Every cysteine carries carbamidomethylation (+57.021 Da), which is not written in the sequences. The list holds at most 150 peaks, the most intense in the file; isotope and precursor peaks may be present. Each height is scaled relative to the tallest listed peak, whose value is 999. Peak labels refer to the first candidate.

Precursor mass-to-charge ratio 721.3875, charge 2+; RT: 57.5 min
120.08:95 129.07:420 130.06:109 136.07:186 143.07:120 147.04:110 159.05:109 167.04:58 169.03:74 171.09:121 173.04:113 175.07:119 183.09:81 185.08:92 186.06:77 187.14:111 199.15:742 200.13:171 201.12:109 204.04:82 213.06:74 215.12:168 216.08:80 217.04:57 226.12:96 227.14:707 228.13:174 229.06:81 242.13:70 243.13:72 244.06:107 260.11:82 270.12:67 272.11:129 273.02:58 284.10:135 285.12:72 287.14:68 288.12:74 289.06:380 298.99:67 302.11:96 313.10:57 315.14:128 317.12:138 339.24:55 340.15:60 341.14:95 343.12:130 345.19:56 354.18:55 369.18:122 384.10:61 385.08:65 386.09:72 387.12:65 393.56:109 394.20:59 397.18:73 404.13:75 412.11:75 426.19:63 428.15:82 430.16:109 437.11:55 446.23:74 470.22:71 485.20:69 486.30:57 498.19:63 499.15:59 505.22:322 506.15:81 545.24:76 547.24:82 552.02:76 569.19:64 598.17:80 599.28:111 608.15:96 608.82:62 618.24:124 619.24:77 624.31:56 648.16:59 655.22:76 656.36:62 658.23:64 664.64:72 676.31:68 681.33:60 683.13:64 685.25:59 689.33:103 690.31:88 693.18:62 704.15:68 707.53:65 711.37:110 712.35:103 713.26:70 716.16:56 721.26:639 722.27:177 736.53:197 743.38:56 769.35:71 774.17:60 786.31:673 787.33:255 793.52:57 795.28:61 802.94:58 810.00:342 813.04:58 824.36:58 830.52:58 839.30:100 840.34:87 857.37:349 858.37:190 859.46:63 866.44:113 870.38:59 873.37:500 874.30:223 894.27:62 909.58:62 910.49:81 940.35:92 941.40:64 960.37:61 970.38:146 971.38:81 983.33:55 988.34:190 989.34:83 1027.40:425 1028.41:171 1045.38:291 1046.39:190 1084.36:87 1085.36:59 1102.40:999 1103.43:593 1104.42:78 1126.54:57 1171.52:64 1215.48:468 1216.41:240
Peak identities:
175.07: y1
199.15: a2
227.14: b2
289.06: y2
340.15: b3
369.18: a4
386.09: y3-H2O
393.56: y7^2
397.18: b4
404.13: y3
426.19: a5
505.22: y4
506.15: y4 13C
569.19: b6
618.24: y5
689.33: y6
786.31: y7
787.33: y7 13C
824.36: b9
873.37: y8
874.30: y8 13C
970.38: y9-H2O
988.34: y9
989.34: y9 13C
1045.38: y10
1046.39: y10 13C
1084.36: y11-H2O
1102.40: y11
1103.43: y11 13C
1215.48: y12
1216.41: y12 13C
Possible sequences:
- LLLGGDSPAITDNR | 0.99
Modified residues: none
Chemical formula: C61H104N18O22
Error: +2.2 ppm
Intensity explained: 41%
Backbone bonds with an ion: 12 of 13
Neutral mass: 1440.760 Da

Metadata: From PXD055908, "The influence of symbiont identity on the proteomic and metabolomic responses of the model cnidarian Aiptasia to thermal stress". Source organism: Exaiptasia diaphana. Enzyme used for proteolysis: trypsin. Instrument and fragmentation method: Orbitrap Fusion Lumos, HCD. The fragment scans are low resolution (about ±0.5 m/z).